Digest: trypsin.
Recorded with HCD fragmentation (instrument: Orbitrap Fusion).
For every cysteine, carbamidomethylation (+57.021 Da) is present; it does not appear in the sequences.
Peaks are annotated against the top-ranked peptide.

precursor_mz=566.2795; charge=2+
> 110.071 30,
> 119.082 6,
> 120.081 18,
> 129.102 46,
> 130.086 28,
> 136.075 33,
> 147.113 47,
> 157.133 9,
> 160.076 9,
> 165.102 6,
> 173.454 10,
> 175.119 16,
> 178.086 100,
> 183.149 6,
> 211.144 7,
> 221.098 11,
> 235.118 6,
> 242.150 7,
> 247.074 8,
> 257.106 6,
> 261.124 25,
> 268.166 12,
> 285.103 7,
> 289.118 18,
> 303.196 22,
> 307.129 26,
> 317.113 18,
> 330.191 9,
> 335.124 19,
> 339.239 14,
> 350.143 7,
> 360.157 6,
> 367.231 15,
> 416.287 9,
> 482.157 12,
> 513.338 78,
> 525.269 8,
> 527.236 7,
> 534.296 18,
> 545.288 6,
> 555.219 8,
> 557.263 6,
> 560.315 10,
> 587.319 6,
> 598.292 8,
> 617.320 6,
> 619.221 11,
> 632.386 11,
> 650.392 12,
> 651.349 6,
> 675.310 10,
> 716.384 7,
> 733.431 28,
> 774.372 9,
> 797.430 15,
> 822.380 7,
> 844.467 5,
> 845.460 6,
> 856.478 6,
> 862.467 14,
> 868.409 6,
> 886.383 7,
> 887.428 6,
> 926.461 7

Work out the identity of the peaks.
m/z 110.071: imm H
m/z 129.102: y1-H2O+
m/z 130.086: y1-NH3+
m/z 136.075: imm Y
m/z 147.113: y1+
m/z 178.086: a1+
m/z 183.149: internal PL-CO
m/z 211.144: internal PL
m/z 235.118: internal HP
m/z 257.106: internal M[+15.9949]H-CO
m/z 268.166: internal PLG
m/z 285.103: internal M[+15.9949]H
m/z 307.129: a2+
m/z 317.113: b2-H2O+
m/z 335.124: b2+
m/z 367.231: internal PLGV
m/z 416.287: y4+
m/z 482.157: b3+
m/z 513.338: y5+
m/z 555.219: b4-CH4SO+
m/z 557.263: precursor-H2O++
m/z 619.221: b4+
m/z 650.392: y6+
m/z 733.431: y7-CH4SO+
m/z 797.430: y7+
m/z 822.380: b7-CH4SO+
m/z 886.383: b7+
m/z 926.461: y8+

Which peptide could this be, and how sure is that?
{"[+42.0106]-YEM[+15.9949]HPLGVK": 0.90}